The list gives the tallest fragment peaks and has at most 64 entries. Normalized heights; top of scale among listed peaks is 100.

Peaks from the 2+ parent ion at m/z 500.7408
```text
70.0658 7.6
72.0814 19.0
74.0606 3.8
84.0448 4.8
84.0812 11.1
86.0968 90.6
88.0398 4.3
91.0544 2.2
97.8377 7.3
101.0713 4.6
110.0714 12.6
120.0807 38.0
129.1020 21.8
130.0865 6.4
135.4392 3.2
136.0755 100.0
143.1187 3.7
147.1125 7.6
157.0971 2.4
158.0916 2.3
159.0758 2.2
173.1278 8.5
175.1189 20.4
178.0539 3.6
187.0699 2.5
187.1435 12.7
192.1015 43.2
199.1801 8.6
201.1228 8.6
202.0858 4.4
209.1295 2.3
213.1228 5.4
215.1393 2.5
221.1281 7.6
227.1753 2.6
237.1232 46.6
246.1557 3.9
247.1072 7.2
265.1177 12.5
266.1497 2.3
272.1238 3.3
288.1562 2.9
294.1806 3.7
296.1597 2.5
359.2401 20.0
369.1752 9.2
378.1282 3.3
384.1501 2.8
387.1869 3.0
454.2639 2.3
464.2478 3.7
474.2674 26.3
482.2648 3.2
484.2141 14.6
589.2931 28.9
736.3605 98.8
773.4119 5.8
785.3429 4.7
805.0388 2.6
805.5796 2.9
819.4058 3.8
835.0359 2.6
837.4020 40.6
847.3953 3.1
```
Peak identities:
175.1189  y1+ +R
246.1557  y2+ +A
359.2401  y3+ +L
474.2674  y4+ +D
589.2931  y5+ +D
736.3605  y6+ +F
837.4020  y7+ +T
265.1177  b2+ +YT
158.0916  y1-NH3+
819.4058  y7-H2O+
247.1072  b2-H2O+
237.1232  a2+
378.1282  internal-FDD
74.0606  Imm-T
86.0968  Imm-L/I
88.0398  Imm-D
120.0807  Imm-F
136.0755  Imm-Y
Proposed peptides: {"YTFDDLAR": "99%"}
Molecular formula: C45H65N11O15 | Precursor error: +0.9 ppm | Cleavages seen: 7 of 7 | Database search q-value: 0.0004 | Species: Flavobacterium johnsoniae

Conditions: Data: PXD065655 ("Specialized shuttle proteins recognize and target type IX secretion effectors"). Origin (species): Flavobacterium johnsoniae. Sample details: strain: CJ1827 (streptomycin-resistant derivative of ATCC 17061); material: cell lysate; medium: Casitone Yeast Extract (CYE); extract: anti-GFP co-immunoprecipitation after DSSO cross-linking. Cleaved with trypsin. Spectra were acquired on Q Exactive Plus. Multiply charged fragments may be listed at their singly charged m/z, since the data were charge-deconvoluted.